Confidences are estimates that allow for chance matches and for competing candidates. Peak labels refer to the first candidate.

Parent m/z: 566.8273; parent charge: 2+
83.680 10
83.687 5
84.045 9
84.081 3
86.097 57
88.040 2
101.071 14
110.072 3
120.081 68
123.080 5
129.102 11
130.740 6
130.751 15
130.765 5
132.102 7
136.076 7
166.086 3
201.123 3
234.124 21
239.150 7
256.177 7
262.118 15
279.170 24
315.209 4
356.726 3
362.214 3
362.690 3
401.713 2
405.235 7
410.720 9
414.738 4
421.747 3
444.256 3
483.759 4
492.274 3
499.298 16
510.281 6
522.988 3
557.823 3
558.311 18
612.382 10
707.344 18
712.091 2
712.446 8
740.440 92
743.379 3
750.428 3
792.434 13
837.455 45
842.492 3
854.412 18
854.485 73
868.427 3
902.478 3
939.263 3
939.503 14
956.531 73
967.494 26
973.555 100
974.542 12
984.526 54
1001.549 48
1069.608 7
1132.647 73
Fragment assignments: 132.102 [y1 +L]; 279.170 [y2 +F]; 256.177 [b2 +VR]; 499.298 [b4 +KD]; 612.382 [b5 +L]; 740.440 [b6 +Q]; 854.485 [b7 +N]; 1001.549 [b8 +F]; 239.150 [b2-NH3]; 362.214 [b6-NH3²⁺]; 837.455 [b7-NH3]; 984.526 [b8-NH3]; 492.274 [b8-H2O²⁺]; 712.446 [a6]; 973.555 [a8]; 557.823 [parent-H2O²⁺]; 558.311 [parent-NH3²⁺]; 1132.647 [parent]; 234.124 [internal-NF-CO]; 262.118 [internal-NF]; 84.045 [imm. Q-NH3]; 84.081 [imm. K-NH3]; 86.097 [imm. L/I]; 88.040 [imm. D]; 101.071 [imm. Q]; 120.081 [imm. F]
Ranked matches:
1) VRKDLQNFL (0.99)
Modifications: none
Mass error: +0.0 ppm
Bond coverage: 6 of 8
Protein: Protein S100-A9 (S100A9, P06702)
Protein positions: 41-49
Organism: Homo sapiens
Order not shown by the fragments: V1-R2, K3-D4

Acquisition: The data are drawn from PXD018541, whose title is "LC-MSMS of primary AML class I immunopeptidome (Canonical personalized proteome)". Source species: Homo sapiens. Conditions of this sample: material: leukemic blasts; clinical group: acute myeloid leukemia; extract: MHC class I peptides. No protease digestion was performed before the peptides were measured. The peptides were measured on Q Exactive HF.